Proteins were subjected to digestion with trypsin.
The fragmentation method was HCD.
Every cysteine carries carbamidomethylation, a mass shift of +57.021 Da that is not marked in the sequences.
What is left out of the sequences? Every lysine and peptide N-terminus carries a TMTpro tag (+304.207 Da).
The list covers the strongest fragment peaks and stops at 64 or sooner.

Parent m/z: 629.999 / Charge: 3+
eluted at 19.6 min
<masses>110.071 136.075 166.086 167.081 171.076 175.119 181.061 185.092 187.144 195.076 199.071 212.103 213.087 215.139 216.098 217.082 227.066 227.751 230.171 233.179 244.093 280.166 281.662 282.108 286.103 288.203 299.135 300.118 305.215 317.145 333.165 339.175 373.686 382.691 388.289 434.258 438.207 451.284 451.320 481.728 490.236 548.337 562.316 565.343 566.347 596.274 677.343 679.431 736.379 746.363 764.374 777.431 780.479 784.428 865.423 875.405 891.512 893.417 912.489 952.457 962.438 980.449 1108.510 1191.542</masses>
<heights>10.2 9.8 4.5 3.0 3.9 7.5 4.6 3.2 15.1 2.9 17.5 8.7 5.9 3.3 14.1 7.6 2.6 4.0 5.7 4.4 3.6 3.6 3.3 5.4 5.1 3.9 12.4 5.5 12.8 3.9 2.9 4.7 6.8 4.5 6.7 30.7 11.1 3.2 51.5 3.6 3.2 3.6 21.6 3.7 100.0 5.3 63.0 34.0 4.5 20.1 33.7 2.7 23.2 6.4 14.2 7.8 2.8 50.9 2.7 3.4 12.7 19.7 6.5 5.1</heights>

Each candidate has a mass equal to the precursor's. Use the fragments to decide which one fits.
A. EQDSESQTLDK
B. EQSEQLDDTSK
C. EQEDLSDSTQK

Choice A, EQDSESQTLDK.

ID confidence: firm, 99%
Fragment annotation:
y1 451.32
y2 566.35
y3 679.43
y4 780.48
b1 434.26
b2 562.32
b3 677.34
b4 764.37
b5 893.42
b6 980.45
b7 1108.51
y2-H2O 548.34
y5-NH3 891.51
b4-H2O 746.36
b5-H2O 875.41
b6-H2O 962.44
b8-H2O 1191.54
a4 736.38
a5 865.42
a6 952.46
internal TL-CO 187.14
internal SE-H2O 199.07
internal TL 215.14
internal SQ 216.10
internal SE 217.08
internal QD 244.09
internal SQT-H2O 299.14
internal SQT 317.15
tag ion 305.22